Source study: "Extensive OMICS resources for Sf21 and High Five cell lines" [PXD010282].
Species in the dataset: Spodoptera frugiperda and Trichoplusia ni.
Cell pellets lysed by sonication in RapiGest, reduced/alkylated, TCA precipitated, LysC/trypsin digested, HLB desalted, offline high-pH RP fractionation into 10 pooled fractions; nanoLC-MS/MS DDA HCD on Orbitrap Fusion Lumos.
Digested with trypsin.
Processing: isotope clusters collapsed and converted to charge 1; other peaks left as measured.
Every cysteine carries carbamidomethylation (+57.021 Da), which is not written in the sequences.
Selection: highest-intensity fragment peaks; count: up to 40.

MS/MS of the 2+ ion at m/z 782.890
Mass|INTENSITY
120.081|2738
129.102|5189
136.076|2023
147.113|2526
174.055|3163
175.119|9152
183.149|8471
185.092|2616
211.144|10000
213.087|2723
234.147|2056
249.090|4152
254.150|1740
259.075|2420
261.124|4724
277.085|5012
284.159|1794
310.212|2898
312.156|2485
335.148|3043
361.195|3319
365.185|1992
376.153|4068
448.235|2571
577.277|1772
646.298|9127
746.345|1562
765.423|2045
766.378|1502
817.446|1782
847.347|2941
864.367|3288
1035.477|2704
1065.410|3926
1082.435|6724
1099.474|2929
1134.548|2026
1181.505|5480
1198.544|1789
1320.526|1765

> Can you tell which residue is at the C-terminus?
K (lysine).

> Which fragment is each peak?
129.10 (a2), 147.11 (y1), 234.15 (y2), 254.15 (b3), 310.21 (VPL internal), 365.19 (y3), 766.38 (y7), 1035.48 (y10-CH4SO), 1099.47 (y10), 1134.55 (y11-CH4SO), 1198.54 (y11)

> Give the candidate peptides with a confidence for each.
GVPLVADM(ox)SSNIMSK, probability 0.99

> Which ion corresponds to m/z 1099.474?
You are looking at y10 at m/z 1099.474, which corresponds to the last 10 residues (ADMSSNIMSK), charge 1+.